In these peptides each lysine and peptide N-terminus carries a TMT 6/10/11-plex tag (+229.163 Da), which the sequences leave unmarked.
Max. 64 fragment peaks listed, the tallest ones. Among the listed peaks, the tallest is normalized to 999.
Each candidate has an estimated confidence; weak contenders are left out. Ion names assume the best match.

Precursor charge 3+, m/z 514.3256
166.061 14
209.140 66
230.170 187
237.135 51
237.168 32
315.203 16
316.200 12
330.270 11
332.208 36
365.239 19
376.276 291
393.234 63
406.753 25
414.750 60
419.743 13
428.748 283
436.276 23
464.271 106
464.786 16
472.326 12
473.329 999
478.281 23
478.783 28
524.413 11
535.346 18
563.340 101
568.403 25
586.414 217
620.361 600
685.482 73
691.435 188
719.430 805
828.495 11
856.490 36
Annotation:
473.329 → y2
719.430 → b5
620.361 → b4
376.276 → y1
428.748 → b6++
586.414 → y3
691.435 → a5
230.170 → cleaved tag
464.271 → b2
563.340 → b3
685.482 → y4
209.140 → int(VH-CO)
393.234 → b1
237.135 → int(VH)
856.490 → b6
237.168 → y2++
568.403 → y3-H2O
436.276 → a2
478.281 → b7++
365.239 → a1
535.346 → a3
419.743 → b6-H2O++
828.495 → a6
ID: YAVGVHVLPK (confidence 0.99)
PTMs: only the fixed ones
Molecular formula: C68[13C]8H123N15[15N]2O16
Error: +0.4 ppm
Intensity explained: 95%
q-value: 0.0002
Protein: Adenosylhomocysteinase (Ahcy, Q27580)
Residues: 379-388
Protein's organism: Drosophila melanogaster
Measured neutral mass: 1539.955 Da
Stretches of unproven order: none

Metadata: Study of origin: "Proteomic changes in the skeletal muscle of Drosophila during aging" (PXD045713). The analysed material came from Drosophila melanogaster. Experimental condition: run type: fraction series; strain: w1118; material: thorax (skeletal muscle), male; mixed conditions: age 1 week and 8 weeks; fraction: 9. Peptides were produced with trypsin as the protease. How were the spectra acquired? On Orbitrap Fusion, using HCD.